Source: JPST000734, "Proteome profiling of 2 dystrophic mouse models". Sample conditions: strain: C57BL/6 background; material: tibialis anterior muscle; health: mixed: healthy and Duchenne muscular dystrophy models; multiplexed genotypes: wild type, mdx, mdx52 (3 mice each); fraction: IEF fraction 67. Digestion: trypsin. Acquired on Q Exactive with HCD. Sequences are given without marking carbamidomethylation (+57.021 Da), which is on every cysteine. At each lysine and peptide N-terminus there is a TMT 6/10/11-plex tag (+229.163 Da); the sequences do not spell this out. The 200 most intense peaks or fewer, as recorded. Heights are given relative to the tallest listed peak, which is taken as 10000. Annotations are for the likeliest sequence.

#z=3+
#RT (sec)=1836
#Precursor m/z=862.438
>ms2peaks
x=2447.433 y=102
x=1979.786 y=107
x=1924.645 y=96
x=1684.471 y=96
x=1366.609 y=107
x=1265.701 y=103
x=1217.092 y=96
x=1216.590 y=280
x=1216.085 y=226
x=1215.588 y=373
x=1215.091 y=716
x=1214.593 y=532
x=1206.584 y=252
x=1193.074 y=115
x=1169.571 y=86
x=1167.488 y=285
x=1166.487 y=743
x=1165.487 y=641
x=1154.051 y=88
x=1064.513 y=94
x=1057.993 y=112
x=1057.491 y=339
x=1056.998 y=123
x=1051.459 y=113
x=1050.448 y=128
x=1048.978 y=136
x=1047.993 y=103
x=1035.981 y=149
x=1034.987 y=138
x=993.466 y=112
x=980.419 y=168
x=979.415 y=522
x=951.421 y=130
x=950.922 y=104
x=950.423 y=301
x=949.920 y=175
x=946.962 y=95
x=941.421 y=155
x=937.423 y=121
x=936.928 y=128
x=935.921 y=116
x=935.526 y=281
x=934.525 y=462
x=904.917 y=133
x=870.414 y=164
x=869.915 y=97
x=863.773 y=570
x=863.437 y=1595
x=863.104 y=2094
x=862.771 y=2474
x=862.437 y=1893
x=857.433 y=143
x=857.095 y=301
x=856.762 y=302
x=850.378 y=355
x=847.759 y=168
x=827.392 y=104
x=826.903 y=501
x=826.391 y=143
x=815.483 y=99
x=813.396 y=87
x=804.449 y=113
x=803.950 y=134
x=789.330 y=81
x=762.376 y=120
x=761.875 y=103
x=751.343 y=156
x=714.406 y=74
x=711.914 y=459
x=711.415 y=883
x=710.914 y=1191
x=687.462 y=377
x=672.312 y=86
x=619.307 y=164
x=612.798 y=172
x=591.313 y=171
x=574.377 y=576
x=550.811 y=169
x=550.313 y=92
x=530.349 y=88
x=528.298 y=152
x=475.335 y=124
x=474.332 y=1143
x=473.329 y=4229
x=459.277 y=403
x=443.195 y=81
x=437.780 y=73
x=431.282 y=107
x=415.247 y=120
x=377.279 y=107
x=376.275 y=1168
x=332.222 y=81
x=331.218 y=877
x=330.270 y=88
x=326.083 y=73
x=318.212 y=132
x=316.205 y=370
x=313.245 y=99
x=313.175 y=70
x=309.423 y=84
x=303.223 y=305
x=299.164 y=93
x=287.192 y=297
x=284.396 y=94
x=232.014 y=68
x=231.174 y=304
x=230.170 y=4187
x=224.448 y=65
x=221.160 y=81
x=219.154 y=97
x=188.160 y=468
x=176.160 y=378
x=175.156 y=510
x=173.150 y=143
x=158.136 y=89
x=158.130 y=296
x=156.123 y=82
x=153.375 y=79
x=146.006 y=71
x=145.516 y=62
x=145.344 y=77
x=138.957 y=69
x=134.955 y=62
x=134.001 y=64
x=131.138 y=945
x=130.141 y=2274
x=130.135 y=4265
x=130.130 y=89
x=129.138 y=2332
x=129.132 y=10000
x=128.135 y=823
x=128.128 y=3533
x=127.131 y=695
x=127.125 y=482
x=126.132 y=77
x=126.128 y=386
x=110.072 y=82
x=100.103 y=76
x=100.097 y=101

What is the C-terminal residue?
K, lysine.

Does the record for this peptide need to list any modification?
No modification to report.

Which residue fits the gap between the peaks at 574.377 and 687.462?
The observed gap, 113.085, agrees with the residue mass of leucine or isoleucine (L/I), 113.084.

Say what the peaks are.
376.275 y1 | 473.329 y2 | 574.377 y3 | 687.462 y4 | 934.525 y6 | 710.914 y8²⁺ | 803.950 y10²⁺ | 331.218 b1 | 459.277 b2 | 619.307 b3 | 850.378 b5 | 979.415 b6 | 1050.448 b7 | 1165.487 b8 | 761.875 b9²⁺ | 826.391 b10²⁺ | 869.915 b11²⁺ | 949.920 b12²⁺ | 1056.998 b14²⁺ | 415.247 y5-H2O²⁺ | 941.421 b12-NH3²⁺ | 1047.993 b14-H2O²⁺ | 303.223 a1 | 431.282 a2 | 591.313 a3 | 951.421 a6 | 856.762 parent-NH3³⁺ | 862.437 parent³⁺ | 230.170 cleaved tag | 126.128 tag reporter | 126.132 tag reporter | 127.125 tag reporter | 127.131 tag reporter | 128.128 tag reporter | 128.135 tag reporter | 129.132 tag reporter | 129.138 tag reporter | 130.130 tag reporter | 130.135 tag reporter | 130.141 tag reporter | 131.138 tag reporter | 231.174 cleaved tag iso1 | 332.222 b1 iso1 | 377.279 y1 iso1 | 474.332 y2 iso1 | 475.335 y2 iso2 | 711.415 y8²⁺ iso1 | 711.914 y8²⁺ iso2 | 762.376 b9²⁺ iso1 | 804.449 y10²⁺ iso1 | 857.095 parent-NH3³⁺ iso1 | 857.433 parent-NH3³⁺ iso2 | 862.771 parent³⁺ iso1 | 863.104 parent³⁺ iso2 | 863.437 parent³⁺ iso3 | 870.414 b11²⁺ iso1 | 935.526 y6 iso1 | 950.423 b12²⁺ iso1 | 950.922 b12²⁺ iso2 | 980.419 b6 iso1 | 1051.459 b7 iso1 | 1166.487 b8 iso1 | 1167.488 b8 iso2

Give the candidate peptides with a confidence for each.
TQCCAEADKESCLTPK - 99%

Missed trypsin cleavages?
Yes, 1: after K9.